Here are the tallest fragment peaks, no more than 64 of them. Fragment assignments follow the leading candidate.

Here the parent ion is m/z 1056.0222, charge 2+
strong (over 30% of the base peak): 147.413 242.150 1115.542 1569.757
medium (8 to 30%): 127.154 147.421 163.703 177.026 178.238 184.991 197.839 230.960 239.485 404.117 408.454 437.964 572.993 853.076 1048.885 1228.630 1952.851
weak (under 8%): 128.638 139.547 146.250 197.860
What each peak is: 1569.757 = y13+, 1115.542 = y9+, 242.150 = b2+, 1228.630 = y10+
Ranking: {"LQVSNPEDISAYQINYTR": "60%"}

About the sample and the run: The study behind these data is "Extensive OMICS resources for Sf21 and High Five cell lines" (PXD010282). Species in the dataset: Spodoptera frugiperda and Trichoplusia ni. The sample: strain: High Five; material: cells; extract: tryptic peptides, high pH reversed-phase prefractionated; method: MaxQuant Andromeda peak list, HCD FTMS. Protease: trypsin. Fragments with a clear isotope pattern were recalculated as singly charged ions.